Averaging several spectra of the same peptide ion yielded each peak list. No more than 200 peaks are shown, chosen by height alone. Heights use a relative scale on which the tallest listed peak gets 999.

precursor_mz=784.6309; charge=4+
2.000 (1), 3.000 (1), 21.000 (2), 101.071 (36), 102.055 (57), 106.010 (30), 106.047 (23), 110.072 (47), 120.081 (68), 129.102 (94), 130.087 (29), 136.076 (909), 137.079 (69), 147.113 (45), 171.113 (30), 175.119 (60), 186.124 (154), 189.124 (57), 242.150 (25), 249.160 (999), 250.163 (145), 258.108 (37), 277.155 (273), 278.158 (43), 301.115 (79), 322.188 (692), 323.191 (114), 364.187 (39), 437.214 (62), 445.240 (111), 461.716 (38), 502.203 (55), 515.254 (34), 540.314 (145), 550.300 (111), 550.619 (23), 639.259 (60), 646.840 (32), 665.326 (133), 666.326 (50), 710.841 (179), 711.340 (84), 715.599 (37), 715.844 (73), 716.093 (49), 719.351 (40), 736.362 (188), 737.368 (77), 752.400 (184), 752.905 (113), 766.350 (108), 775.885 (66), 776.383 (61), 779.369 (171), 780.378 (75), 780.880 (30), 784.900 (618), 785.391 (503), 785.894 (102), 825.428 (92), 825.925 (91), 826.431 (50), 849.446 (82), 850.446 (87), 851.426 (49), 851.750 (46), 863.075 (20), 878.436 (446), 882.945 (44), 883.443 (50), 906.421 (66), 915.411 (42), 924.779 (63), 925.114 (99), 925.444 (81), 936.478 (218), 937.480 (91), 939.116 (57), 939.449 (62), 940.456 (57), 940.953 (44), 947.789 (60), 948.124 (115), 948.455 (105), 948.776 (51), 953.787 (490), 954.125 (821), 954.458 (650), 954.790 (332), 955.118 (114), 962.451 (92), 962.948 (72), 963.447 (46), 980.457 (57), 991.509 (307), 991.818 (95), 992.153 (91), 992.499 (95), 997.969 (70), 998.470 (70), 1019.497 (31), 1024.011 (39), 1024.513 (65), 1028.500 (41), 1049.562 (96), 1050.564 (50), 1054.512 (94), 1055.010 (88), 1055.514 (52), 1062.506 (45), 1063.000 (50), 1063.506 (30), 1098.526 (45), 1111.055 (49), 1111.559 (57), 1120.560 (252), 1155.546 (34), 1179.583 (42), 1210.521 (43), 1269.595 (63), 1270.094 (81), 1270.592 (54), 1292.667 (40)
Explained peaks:
- y1, 175.12
- y2, 322.19
- y3, 437.21
- y4, 550.30
- y5, 665.33
- y6, 736.36
- y7, 849.45
- y8, 936.48
- y9, 1049.56
- y11++, 646.84
- y15++, 825.43
- y15+++, 550.62
- y16++, 882.95
- y18++, 997.97
- y19++, 1054.51
- y20++, 1111.06
- y21++, 1179.58
- y23+++, 851.43
- y25+++, 924.78
- y26+++, 953.79
- y26++++, 715.60
- b2, 277.16
- b3, 364.19
- b8, 915.41
- b9, 1028.50
- a2, 249.16
- internal GK, 186.12
- imm. H, 110.07
- imm. F, 120.08
- imm. Y, 136.08
- imm. Y M+1, 137.08
- a2 M+1, 250.16
- b2 M+1, 278.16
- y2 M+1, 323.19
- y5 M+1, 666.33
- y26++++ M+1, 715.84
- y26++++ M+2, 716.09
- y6 M+1, 737.37
- y15++ M+1, 825.93
- y15++ M+2, 826.43
- y7 M+1, 850.45
- y23+++ M+1, 851.75
- y16++ M+1, 883.44
- y25+++ M+1, 925.11
- y25+++ M+2, 925.44
- y8 M+1, 937.48
- y26+++ M+1, 954.13
- y26+++ M+2, 954.46
- y26+++ M+3, 954.79
- y18++ M+1, 998.47
- y9 M+1, 1050.56
- y19++ M+1, 1055.01
- y19++ M+2, 1055.51
- y20++ M+1, 1111.56
ID: YLSGYGHHIIDDDGGKDDKLSLADIDFR
ID confidence: 99%
Formula: C138H207N37O47
Monoisotopic mass: 3134.4945 Da
Share of listed intensity explained: 58%
Bonds covered: 19 of 27

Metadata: The specimen is from Escherichia coli. Fragmentation | HCD.